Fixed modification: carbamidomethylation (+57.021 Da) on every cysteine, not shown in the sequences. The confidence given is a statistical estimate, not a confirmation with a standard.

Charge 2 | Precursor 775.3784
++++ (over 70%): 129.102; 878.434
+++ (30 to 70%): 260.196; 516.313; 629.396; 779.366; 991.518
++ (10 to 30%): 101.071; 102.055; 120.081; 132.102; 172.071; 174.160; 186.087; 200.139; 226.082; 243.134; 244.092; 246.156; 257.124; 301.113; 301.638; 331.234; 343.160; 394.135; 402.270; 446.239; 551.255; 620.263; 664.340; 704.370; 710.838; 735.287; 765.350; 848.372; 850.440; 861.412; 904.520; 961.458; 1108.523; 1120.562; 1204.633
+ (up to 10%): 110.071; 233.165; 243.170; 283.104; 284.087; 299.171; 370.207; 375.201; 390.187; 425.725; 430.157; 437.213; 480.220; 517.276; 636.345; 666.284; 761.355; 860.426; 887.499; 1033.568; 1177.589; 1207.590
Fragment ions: y2 (246.156) | y6 (620.263) | y7 (735.287) | y8 (848.372) | y9 (961.458) | y10 (1108.523) | y11 (1207.590) | b2 (244.092) | b3 (343.160) | b2-H2O (226.082) | a1 (101.071) | Imm-F (120.081)
Top hit: QDVVFLIDGSDDAR (confident, 98%)
Mods: none
Elemental formula: C66H104N18O25
Mass error: +0.2 ppm
Share of listed intensity explained: 17%
Precursor neutral mass: 1548.742 Da
Order taken from the database: Q1-D2, G9-D12, A13-R14

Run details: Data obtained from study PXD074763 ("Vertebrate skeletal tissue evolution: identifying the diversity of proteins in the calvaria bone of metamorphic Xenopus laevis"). The sample was obtained from Xenopus laevis. The sample: material: calvaria bone (frontoparietal); time: stage NF60 (metamorphic tadpole). Cleavage enzyme: trypsin. Fragmentation by HCD; spectra measured on Q Exactive HF-X.